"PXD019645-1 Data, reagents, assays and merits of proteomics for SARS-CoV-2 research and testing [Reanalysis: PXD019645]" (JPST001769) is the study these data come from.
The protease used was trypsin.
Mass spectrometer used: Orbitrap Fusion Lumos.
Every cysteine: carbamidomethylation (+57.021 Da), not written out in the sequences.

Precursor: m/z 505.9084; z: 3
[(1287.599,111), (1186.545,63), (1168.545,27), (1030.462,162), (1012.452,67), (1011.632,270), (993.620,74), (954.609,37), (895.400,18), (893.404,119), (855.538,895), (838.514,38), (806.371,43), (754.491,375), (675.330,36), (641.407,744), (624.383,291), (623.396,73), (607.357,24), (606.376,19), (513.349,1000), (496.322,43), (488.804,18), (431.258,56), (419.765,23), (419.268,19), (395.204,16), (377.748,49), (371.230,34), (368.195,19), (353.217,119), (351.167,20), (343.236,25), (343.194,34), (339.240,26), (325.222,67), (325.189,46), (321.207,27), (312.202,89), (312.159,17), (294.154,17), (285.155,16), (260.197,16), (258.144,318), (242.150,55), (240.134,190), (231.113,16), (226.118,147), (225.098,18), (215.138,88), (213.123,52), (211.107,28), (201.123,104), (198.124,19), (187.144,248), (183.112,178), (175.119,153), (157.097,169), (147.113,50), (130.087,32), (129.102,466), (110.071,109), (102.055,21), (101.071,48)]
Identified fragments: a1 (102.055), imm(H) (110.071), y1-H2O (129.102), y1-NH3 (130.087), y1 (147.113), a2 (201.123), b2-H2O (211.107), y2 (260.197), b6(2+) (312.159), y4 (431.258), y6 (675.330), y7 (806.371), y8 (893.404), y9-H2O (1012.452), y9 (1030.462), y11-H2O (1168.545), y11 (1186.545), y12 (1287.599)
ID: EVTGVHSMEDNGIK - 0.90
Elemental formula: C62H102N18O24S | Precursor mass error: -0.1 ppm | Intensity explained: 20% | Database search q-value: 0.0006